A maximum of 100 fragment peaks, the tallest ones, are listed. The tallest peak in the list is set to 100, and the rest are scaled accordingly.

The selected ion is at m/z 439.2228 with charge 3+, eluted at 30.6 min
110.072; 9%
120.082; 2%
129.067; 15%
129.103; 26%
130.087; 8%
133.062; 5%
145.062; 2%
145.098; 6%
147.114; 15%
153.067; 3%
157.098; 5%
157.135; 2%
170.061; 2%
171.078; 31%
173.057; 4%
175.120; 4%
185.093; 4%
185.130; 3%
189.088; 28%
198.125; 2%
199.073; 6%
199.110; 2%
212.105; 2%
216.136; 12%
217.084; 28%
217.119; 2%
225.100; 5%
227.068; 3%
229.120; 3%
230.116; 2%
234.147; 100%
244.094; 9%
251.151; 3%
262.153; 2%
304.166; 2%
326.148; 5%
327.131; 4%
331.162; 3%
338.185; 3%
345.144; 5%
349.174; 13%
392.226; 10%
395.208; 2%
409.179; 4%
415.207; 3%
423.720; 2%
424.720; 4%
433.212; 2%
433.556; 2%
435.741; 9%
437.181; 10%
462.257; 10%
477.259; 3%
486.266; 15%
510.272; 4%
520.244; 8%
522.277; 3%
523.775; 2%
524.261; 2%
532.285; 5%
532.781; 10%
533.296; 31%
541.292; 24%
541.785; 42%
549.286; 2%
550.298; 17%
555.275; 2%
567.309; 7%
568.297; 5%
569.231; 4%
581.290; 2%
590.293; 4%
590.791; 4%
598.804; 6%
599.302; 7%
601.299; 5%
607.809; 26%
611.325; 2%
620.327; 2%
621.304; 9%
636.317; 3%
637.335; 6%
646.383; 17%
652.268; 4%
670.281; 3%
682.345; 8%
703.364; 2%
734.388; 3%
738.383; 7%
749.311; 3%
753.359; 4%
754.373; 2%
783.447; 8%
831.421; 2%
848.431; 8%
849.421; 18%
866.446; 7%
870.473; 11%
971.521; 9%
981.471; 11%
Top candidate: TDQTSHLALDSK - 99%
Mods: none; Molecular formula: C54H90N16O22; Precursor mass error: +3.8 ppm; Backbone bonds with an ion: 11 of 11; Taxon: Homo sapiens; Precursor neutral mass: 1314.647 Da; Order not shown by the fragments: none
Assigned peaks:
m/z 110.072: H immonium
m/z 129.103: y1-18
m/z 130.087: y1-17
m/z 147.114: y1
m/z 157.135: internal LA-28
m/z 185.130: internal LA
m/z 189.088: a2
m/z 199.073: b2-18
m/z 212.105: internal QT-18
m/z 216.136: y2-18
m/z 217.084: b2
m/z 217.119: y2-17
m/z 225.100: internal SH
m/z 229.120: internal LD
m/z 230.116: internal QT
m/z 234.147: y2
m/z 244.094: internal DQ
m/z 251.151: internal HL
m/z 326.148: internal TSH
m/z 327.131: b3-18
m/z 331.162: y3-18
m/z 338.185: internal SHL
m/z 345.144: b3
m/z 349.174: y3
m/z 392.226: y7^2
m/z 435.741: y8^2
m/z 462.257: y4
m/z 477.259: y9-18^2
m/z 486.266: y9^2
m/z 533.296: y5
m/z 541.292: y10-18^2
m/z 541.785: y10-17^2
m/z 550.298: y10^2
m/z 598.804: y11-18^2
m/z 599.302: y11-18^2 13C
m/z 607.809: y11^2
m/z 646.383: y6
m/z 652.268: b6-18
m/z 670.281: b6
m/z 783.447: y7
m/z 870.473: y8
m/z 971.521: y9

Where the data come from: Biological source: Homo sapiens. MS2 fragmentation method: HCD.